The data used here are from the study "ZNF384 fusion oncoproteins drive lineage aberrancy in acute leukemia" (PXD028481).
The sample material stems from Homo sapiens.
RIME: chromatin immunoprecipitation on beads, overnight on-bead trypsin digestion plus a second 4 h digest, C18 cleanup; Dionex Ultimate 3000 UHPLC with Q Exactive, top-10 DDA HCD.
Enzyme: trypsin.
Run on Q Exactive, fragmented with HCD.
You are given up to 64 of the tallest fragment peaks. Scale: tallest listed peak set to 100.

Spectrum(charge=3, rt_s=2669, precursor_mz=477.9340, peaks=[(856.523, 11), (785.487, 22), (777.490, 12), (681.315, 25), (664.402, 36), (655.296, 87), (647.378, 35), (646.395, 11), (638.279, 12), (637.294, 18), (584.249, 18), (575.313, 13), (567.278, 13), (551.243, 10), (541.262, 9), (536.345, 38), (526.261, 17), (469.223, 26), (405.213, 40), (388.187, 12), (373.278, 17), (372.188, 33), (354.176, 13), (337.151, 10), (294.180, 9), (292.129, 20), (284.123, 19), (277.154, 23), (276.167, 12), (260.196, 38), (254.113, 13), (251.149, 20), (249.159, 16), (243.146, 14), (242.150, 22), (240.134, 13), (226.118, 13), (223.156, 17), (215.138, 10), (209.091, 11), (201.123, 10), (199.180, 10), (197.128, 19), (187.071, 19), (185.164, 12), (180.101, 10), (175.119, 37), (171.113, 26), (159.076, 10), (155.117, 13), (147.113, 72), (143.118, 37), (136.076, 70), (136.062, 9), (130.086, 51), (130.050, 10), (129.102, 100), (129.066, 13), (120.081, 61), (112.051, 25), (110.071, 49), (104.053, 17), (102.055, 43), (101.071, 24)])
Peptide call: NKEPGEIQYLIK
ID confidence: 99%
Mods: none
Chemical formula: C65H106N16O20
Theoretical neutral mass: 1430.7769 Da
Matched intensity: 52%
Bonds covered: 9 of 11
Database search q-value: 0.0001
Protein: Chromodomain-helicase-DNA-binding protein 1 (CHD1, O14646)
Residues: 310-321
Taxon: Homo sapiens
Annotation: 129.102 is y1-H2O, 655.296 is b6, 147.113 is y1, 136.076 is immonium Y, 130.086 is y1-NH3, 102.055 is immonium E, 405.213 is internal IQY, 260.196 is y2, 536.345 is y4, 664.402 is y5, 647.378 is y5-NH3, 372.188 is b3, 101.071 is immonium Q, 284.123 is internal EPG, 637.294 is b6-H2O, 526.261 is b5, 373.278 is y3, 243.146 is b2, 226.118 is b2-NH3, 354.176 is b3-H2O, 638.279 is b6-NH3, 777.490 is y6